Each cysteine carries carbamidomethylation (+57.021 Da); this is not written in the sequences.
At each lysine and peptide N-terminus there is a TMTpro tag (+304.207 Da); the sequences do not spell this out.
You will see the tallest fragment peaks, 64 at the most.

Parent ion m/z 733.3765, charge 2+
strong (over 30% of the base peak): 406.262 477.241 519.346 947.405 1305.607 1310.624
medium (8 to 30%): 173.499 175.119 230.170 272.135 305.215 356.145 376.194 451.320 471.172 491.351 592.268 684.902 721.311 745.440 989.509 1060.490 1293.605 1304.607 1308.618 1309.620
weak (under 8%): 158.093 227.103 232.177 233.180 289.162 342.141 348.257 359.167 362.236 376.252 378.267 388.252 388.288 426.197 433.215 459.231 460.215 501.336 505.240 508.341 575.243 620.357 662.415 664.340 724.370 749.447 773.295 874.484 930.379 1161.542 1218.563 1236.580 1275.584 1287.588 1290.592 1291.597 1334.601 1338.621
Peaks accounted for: {"y1-NH3": 158.093, "y1": 175.119, "internal PE": 227.103, "y2-NH3": 272.135, "y2": 289.162, "whole tag": 305.215, "internal PEE": 356.145, "y3-NH3": 359.167, "y3": 376.194, "a1": 378.267, "b1": 406.262, "y4-H2O": 459.231, "y4-NH3": 460.215, "internal PEED": 471.172, "y4": 477.241, "a2": 491.351, "b2-H2O": 501.336, "b2": 519.346, "y5-NH3": 575.243, "y5": 592.268, "y6": 721.311, "precursor-H2O++": 724.370, "b4": 745.440, "b5": 874.484, "y8-NH3": 930.379, "y8": 947.405, "b6": 989.509, "y9": 1060.490}
Assignment: TLPEEDTSNR (near certain, 99%)
Modifications: only the fixed ones | Calculated mass: 1464.7381 Da | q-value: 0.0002 | From protein: F-box only protein 6 (Fbxo6, Q923V4) | Residues: 261-270 | Taxon: Rattus norvegicus | Precursor neutral mass: 1464.738 Da | Stretches of unproven order: P3-E4

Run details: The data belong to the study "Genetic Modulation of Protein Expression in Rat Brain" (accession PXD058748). Material from Rattus norvegicus was analysed. Conditions of this sample: material: whole brain. Protease: trypsin. The measurements used Orbitrap Fusion as the mass spectrometer and HCD for fragmentation.